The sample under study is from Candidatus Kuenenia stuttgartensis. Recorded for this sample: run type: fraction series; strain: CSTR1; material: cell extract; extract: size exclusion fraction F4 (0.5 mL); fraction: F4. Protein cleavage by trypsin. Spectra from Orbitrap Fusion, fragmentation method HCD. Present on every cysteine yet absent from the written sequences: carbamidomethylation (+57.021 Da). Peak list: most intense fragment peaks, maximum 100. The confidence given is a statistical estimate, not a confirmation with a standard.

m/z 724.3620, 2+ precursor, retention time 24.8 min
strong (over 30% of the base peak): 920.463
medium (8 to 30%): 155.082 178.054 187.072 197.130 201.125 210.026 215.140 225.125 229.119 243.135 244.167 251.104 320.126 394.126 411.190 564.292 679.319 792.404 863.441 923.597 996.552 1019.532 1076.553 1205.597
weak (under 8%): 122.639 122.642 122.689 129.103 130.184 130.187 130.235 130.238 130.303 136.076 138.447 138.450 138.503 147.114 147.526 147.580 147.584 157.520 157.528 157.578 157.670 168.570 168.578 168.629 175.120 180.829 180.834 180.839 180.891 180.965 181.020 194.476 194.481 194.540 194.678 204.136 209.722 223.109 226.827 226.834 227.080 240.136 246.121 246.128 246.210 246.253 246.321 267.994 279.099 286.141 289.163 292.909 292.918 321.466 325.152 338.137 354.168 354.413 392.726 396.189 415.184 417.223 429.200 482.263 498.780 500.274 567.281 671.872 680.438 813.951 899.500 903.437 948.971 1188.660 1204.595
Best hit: EIEGVGAIDFQNR
Confidence in the match: 99%
Modified residues: none
Formula: C62H98N18O22
Error: -0.6 ppm
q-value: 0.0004
From protein: Putative molybdopterin oxidoreductase, molybdopterin-containing subunit (KsCSTR_45640, Q1PWG5)
Taxon: Kuenenia stuttgartiensis
Order taken from the database: E1-I2
Peak assignments:
y(1) +R 175.120
y(2) +N 289.163
y(3) +Q 417.223
y(4) +F 564.292
y(5) +D 679.319
y(6) +I 792.404
y(7) +A 863.441
y(8) +G 920.463
y(9) +V 1019.532
y(10) +G 1076.553
y(11) +E 1205.597
b(2) +EI 243.135
b(4) +EG 429.200
y(8)-NH3 903.437
b(2)-H2O 225.125
b(3)-H2O 354.168
b(4)-H2O 411.190
b(6)-H2O 567.281
a(2) 215.140
internal-EG 187.072
internal-ID-CO 201.125
internal-ID 229.119
internal-EGV 286.141